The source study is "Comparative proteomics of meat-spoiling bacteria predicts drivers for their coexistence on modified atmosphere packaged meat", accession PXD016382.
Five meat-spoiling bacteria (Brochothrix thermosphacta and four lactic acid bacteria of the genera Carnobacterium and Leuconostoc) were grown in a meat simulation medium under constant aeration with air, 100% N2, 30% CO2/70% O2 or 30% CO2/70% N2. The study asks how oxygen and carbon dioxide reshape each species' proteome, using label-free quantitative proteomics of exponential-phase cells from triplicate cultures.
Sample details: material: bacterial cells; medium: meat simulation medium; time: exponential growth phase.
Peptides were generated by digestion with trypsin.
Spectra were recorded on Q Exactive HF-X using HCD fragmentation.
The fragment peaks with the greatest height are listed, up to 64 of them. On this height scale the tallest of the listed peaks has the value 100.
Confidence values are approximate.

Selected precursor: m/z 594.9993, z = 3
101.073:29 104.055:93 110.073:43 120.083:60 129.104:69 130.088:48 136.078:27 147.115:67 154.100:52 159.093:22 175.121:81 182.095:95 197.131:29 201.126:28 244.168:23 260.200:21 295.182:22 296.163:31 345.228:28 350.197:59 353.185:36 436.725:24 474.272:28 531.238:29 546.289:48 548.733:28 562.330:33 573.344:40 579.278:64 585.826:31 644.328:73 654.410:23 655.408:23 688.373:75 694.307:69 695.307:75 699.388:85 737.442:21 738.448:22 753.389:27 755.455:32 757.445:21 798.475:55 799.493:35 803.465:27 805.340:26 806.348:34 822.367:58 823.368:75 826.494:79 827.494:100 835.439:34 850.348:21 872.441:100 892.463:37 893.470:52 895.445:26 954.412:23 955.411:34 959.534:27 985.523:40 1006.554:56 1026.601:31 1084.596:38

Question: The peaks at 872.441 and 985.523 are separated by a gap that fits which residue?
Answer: A difference of 113.082 is observed; it matches leucine or isoleucine (L/I), residue mass 113.084.

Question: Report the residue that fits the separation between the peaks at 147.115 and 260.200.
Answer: The separation is 113.085, consistent with leucine or isoleucine (L/I) at residue mass 113.084.

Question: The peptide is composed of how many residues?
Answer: 15 residues long.

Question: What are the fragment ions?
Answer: 147.12 y1 +K | 260.20 y2 +L | 562.33 y5 +NST | 699.39 y6 +H | 350.20 y6++ | 531.24 b4 | 644.33 b5 +L | 872.44 b7 +ID | 436.73 b7++ | 985.52 b8 +L | 1084.60 b9 +V | 129.10 y1-H2O | 130.09 y1-NH3 | 753.39 b13-H2O++ | 104.06 M immonium | 110.07 H immonium

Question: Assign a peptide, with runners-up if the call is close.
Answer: MRENLIDLVHNSTLK, secure
Probable co-eluting peptide: ISRPSLTAMQDSWMR [z=3] - 175.12 y1 | 201.13 b2 | 579.28 y4 | 694.31 y5 | 755.46 b7 | 822.37 y6 | 826.49 b8